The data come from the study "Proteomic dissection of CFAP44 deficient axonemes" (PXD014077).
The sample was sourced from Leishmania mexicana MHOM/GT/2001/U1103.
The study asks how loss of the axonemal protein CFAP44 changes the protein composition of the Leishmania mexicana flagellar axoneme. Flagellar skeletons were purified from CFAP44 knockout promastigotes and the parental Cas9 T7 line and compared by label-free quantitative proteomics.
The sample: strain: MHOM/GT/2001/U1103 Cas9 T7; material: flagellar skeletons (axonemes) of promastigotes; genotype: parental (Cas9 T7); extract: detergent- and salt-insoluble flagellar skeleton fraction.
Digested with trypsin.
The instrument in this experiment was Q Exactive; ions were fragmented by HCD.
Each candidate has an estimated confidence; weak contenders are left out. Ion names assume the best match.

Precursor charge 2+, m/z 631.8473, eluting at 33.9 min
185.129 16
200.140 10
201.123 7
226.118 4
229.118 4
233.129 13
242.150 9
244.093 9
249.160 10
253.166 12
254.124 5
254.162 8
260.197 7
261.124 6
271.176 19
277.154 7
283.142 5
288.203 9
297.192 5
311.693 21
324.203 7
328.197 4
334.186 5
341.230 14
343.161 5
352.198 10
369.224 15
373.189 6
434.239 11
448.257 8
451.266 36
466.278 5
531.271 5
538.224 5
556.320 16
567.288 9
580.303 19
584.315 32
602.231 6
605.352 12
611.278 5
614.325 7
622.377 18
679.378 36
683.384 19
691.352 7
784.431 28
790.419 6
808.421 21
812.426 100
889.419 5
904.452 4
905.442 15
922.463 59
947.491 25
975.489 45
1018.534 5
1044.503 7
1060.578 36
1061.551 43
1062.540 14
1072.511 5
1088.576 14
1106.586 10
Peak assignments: y2+ 288.20 | y3+ 451.27 | y4+ 580.30 | y5+ 679.38 | y6+ 808.42 | y7+ 922.46 | b2+ 185.13 | b3+ 341.23 | b5+ 584.32 | b6+ 683.38 | b7+ 812.43 | b8+ 975.49 | b9+ 1088.58 | y2-NH3+ 271.18 | y3-NH3+ 434.24 | y7-H2O+ 904.45 | y7-NH3+ 905.44 | y8-NH3++ 531.27 | b3-NH3+ 324.20 | b5-NH3+ 567.29 | a5+ 556.32 | a7+ 784.43 | a8+ 947.49 | a9+ 1060.58 | int EV-CO 201.12 | int EV 229.12 | int NE 244.09 | int YL-CO 249.16 | int YL 277.15 | int NEV 343.16
Sequences that fit:
1. ALRNEVEYLR, probability 99%
Mods: none | Calculated mass: 1261.6779 Da | Intensity explained: 67% | Cleavages seen: 8 of 9 | Taxon: Leishmania mexicana | Measured neutral mass: 1261.680 Da | Residues the ladder does not order: A1-L2